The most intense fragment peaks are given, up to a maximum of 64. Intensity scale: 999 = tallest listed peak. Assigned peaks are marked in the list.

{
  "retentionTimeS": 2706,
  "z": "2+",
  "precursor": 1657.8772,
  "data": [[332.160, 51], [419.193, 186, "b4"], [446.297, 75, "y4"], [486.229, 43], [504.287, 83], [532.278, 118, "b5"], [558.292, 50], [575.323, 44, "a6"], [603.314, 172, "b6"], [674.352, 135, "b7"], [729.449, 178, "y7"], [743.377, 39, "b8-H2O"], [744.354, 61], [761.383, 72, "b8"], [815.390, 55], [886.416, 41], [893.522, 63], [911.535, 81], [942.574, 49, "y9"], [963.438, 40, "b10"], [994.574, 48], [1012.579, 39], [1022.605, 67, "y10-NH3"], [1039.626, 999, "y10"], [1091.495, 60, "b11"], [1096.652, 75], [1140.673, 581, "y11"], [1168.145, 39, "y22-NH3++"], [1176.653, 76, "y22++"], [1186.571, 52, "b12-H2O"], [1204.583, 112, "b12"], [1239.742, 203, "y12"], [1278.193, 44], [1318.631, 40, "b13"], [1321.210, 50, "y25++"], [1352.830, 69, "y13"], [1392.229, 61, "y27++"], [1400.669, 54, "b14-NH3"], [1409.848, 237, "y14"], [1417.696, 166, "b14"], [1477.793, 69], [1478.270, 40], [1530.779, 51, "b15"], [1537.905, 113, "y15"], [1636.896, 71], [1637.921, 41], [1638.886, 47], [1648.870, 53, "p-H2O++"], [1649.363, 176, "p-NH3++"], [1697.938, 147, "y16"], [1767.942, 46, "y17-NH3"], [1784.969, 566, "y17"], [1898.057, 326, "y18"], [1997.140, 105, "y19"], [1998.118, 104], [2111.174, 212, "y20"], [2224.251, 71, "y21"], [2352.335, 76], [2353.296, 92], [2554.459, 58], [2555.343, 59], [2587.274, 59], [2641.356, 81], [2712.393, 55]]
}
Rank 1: DVFGLAASSDQLNVISC[Carbamidomethyl]QGLVTPGRP[Oxidation]GISLVK
Confidence: 70%
Competing matches: n/a

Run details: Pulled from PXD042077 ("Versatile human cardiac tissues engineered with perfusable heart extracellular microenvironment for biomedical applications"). Derived from Sus scrofa domesticus. The peptides come from proteins digested with trypsin. Peptides were fragmented with HCD and the spectra were recorded on Q Exactive HF.